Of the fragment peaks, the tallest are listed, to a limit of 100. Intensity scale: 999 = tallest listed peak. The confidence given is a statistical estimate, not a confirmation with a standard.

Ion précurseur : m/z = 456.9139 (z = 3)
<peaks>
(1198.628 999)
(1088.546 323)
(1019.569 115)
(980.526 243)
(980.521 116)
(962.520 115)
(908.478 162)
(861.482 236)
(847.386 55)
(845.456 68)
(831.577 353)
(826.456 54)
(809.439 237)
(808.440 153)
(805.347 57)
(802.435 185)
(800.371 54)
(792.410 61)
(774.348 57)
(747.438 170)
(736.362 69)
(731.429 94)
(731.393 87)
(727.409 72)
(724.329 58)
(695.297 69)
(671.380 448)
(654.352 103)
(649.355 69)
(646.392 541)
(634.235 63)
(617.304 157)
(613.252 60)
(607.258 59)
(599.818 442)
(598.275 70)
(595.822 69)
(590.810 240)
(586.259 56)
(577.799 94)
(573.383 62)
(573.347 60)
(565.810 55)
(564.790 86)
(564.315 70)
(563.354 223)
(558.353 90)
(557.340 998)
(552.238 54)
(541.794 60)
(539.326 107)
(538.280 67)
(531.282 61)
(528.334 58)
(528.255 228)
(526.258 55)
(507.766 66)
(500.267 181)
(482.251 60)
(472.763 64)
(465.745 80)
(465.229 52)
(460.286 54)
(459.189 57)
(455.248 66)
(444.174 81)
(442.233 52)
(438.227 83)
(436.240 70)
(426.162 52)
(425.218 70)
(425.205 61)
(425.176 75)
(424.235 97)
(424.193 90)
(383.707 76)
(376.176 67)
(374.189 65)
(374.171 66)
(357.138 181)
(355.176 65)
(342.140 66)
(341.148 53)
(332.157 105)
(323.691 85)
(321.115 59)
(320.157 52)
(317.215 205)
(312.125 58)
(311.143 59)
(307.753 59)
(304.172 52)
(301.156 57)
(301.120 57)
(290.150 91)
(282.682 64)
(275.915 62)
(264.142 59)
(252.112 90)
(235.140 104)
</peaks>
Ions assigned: y4 at 460.286, y5 +P at 557.340, y6 +N at 671.380, y7 +H at 808.440, y8^2+ +T at 455.248, y9 +A at 980.526, y11 +AF at 1198.628, y11^2+ at 599.818, y12^2+ +V at 649.355, y5-H2O at 539.326, y6-NH3 at 654.352, y9-H2O at 962.520, y9-NH3^2+ at 482.251, y11-H2O^2+ at 590.810, int AFA at 290.150, int FAT at 320.157, int ATHN at 424.193
Ranking: {"AVAFATHNPTLAR": "90%"}
Modified residues: none | Elemental formula: C61H97N19O17 | Calculated mass: 1367.7310 Da | Bonds covered: 8 of 12 | Source protein: GntR family transcriptional regulator (CCNA_00928, A0A0H3C4Y8) | Protein positions: 148-160 | Neutral mass: 1367.720 Da | Residues the ladder does not order: A3-F4, T10-R13

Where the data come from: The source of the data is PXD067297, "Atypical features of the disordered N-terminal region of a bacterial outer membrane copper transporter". Species of origin: Caulobacter vibrioides NA1000. Proteolytic enzyme: trypsin. The experiment used timsTOF Pro as its mass spectrometer.